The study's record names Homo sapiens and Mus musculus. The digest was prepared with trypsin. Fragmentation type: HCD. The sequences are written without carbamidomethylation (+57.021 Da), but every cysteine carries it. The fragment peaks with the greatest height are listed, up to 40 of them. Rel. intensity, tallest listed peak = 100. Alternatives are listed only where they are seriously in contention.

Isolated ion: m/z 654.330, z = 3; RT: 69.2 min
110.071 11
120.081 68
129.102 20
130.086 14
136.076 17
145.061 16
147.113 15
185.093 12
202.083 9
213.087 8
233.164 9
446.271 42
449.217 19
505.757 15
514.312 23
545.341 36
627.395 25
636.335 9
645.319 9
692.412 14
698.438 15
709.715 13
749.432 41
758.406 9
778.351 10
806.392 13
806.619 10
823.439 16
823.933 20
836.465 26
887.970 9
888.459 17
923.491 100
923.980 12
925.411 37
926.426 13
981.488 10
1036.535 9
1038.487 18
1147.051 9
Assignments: 446.271 y4+, 545.341 y5+, 692.412 y6+, 749.432 y7+, 836.465 y8+, 923.491 y9+, 145.061 b2+, 202.083 b3+, 778.351 b8+, 925.411 b9+, 1038.487 b10+, 185.093 int PD-CO, 213.087 int PD, 110.071 immonium H, 120.081 immonium F
Best hit: SGGPDLHNFISSGFVTLGR [0.99]
Modified residues: none
Calculated mass: 1959.9803 Da
Bonds covered: 10 of 18
Residues whose order the peaks leave open: S1-G2, P4-N8, T16-R19